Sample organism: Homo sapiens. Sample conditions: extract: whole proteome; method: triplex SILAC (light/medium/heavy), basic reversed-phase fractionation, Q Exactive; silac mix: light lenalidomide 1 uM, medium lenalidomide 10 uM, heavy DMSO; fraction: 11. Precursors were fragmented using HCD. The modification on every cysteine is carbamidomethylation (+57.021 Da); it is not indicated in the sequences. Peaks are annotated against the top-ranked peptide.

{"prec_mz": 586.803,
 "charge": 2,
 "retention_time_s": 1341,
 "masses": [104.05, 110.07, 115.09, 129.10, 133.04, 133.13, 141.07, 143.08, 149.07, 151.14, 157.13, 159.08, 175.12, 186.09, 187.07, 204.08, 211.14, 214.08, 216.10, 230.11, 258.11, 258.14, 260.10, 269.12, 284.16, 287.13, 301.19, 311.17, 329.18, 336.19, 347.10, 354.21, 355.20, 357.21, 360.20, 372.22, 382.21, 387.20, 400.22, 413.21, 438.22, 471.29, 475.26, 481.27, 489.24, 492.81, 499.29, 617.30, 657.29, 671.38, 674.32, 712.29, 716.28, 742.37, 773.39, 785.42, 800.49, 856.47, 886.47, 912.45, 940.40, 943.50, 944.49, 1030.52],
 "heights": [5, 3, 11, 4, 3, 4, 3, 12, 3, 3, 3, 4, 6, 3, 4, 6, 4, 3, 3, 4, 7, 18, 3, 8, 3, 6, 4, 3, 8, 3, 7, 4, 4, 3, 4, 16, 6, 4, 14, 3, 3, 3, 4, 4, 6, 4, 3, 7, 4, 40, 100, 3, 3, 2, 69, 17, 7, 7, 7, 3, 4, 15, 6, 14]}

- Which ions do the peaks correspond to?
  175.12,y1 +R
360.20,y3 +NA
489.24,y4 +E
617.30,y5 +Q
674.32,y6 +G
773.39,y7 +V
387.20,y7^2
886.47,y8 +L
943.50,y9 +G
1030.52,y10 +S
143.08,b2 +AA
230.11,b3 +S
287.13,b4 +G
400.22,b5 +L
499.29,b6 +V
657.29,y6-NH3
269.12,b4-H2O
382.21,b5-H2O
481.27,b6-H2O
115.09,a2
372.22,a5
471.29,a6
141.07,internal AS-H2O
159.08,internal AS
186.09,internal GQ
216.10,internal ASG
258.11,internal QE
258.14,internal SGL
329.18,internal ASGL
357.21,internal SGLV

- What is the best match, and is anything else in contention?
  AASGLVGQENAR
Probability: 99%